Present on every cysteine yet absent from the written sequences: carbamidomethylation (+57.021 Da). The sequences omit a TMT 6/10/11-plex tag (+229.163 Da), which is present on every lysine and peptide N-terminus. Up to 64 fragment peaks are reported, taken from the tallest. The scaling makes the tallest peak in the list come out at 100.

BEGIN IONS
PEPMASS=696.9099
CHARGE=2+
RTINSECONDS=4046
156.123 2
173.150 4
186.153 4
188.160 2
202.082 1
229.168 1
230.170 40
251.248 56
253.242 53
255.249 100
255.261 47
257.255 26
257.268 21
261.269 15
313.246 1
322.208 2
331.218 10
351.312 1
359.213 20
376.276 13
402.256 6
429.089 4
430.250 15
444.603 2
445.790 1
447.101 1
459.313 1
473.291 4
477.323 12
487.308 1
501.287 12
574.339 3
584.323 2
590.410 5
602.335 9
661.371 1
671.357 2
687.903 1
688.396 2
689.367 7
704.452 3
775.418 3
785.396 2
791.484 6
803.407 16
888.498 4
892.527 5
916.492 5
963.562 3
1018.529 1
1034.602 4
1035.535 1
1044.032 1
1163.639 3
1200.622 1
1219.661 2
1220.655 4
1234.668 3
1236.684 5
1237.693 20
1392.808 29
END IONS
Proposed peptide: EAATSNLTK 0.99
Elemental formula: C54[13C]8H107N13[15N]2O20
Error: +1.9 ppm
Intensity explained: 38%
Bonds covered: 8 of 8
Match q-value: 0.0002
Labelled peaks: 230.17 tag ion | 331.22 a_1 | 359.21 b_1 | 376.28 y_1 | 402.26 a_2 | 430.25 b_2 | 459.31 y_2-H2O | 473.29 a_3 | 477.32 y_2 | 501.29 b_3 | 574.34 a_4 | 584.32 b_4-H2O | 590.41 y_3 | 602.34 b_4 | 661.37 a_5 | 671.36 b_5-H2O | 687.90 parent-H2O²⁺ | 688.40 parent-NH3²⁺ | 689.37 b_5 | 704.45 y_4 | 775.42 a_6 | 785.40 b_6-H2O | 791.48 y_5 | 803.41 b_6 | 888.50 a_7 | 892.53 y_6 | 916.49 b_7 | 963.56 y_7 | 1034.60 y_8 | 1392.81 parent

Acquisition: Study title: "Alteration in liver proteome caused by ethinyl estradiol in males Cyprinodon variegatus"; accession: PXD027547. The sample under study is from Cyprinodon variegatus. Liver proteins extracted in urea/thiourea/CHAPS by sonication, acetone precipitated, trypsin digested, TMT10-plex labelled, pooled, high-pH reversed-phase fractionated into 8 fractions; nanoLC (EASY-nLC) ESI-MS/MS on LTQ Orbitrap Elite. Experimental condition: run type: fraction series; material: liver; sex: male; TMT mix: 5 ethinyl estradiol 100 ng/L pools and 5 solvent control (DMSO) pools; time: 7 days exposure. The digestion used trypsin. Data were collected on LTQ Orbitrap Elite.